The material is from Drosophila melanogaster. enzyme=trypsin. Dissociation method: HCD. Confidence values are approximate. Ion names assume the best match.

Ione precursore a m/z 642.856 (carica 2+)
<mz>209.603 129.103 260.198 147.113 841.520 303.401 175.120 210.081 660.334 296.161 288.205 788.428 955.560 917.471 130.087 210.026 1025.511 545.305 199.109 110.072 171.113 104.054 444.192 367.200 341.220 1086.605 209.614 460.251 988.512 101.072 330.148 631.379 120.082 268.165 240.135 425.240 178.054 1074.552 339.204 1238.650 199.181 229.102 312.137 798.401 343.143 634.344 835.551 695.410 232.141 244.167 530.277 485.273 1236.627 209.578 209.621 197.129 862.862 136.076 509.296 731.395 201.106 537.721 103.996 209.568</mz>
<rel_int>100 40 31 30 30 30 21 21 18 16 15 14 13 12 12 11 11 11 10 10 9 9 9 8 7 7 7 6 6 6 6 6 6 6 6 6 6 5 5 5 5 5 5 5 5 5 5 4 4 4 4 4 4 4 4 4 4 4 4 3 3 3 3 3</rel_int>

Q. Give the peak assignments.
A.
101.072 → imm. Q
104.054 → imm. M
129.103 → y1-H2O
130.087 → y1-NH3
147.113 → y1
171.113 → a2
199.109 → b2
260.198 → y2
312.137 → b3-H2O
330.148 → b3
343.143 → int. PMN
444.192 → b4
485.273 → y4-H2O
631.379 → y5
634.344 → prec-NH3²⁺
695.410 → int. PIKQDI
841.520 → y7
955.560 → y8
1025.511 → b9
1086.605 → y9

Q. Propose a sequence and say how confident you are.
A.
- TPMNPIKQDIK (prob. 0.99)

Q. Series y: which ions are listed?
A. y1, y2, y5, y7, y8 and y9.

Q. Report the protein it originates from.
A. Inorganic pyrophosphatase (Nurf-38, O77460), residues 114 to 124; the same sequence is also encoded elsewhere (other genes: 2).

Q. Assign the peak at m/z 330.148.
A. That peak, m/z 330.148, is b3: the first 3 residues (TPM), charge 1+.